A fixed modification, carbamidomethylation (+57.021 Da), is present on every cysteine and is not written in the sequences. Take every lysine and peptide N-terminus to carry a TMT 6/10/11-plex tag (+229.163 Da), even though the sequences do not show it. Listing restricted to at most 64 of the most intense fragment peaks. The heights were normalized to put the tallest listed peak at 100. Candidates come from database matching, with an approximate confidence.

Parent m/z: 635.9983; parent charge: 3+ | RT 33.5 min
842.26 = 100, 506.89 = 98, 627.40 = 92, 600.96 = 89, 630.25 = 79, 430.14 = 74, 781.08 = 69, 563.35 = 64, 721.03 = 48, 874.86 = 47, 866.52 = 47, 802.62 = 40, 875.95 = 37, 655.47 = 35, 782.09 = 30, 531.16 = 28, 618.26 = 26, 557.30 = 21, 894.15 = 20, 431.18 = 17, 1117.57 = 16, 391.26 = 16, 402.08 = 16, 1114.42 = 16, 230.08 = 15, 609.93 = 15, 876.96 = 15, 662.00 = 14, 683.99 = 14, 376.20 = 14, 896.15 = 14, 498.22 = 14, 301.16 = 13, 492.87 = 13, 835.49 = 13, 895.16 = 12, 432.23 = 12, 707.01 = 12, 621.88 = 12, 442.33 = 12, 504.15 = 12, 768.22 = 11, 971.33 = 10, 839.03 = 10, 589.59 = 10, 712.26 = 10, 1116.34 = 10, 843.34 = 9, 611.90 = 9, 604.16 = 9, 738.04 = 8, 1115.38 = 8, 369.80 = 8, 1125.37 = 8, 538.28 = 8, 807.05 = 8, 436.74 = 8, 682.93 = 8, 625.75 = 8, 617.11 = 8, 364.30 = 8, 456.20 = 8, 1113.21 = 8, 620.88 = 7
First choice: SRPNAQELPSMYQR (99%)
Elemental formula: C78[13C]4H133N24[15N]O25S
Calculated mass: 1904.9730 Da
Mass error: +0.1 ppm
Share of listed intensity explained: 36%
Neutral mass: 1904.973 Da
Peak annotations: 506.89 [b_7++], 630.25 [precursor-H2O+++], 781.08 [y_6], 563.35 [b_8++], 721.03 [b_11++], 866.52 [b_13++], 802.62 [b_12++], 655.47 [b_10++], 782.09 [y_6 M+1], 391.26 [y_6++], 442.33 [b_6++], 611.90 [y_10++ or b_9++], 456.20 [b_2-NH3]

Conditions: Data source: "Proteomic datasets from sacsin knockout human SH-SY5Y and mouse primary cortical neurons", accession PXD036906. Sample source (organism): Mus musculus. Digested with trypsin. MS/MS fragmentation: CID. Fragment tolerance: 0.5 m/z.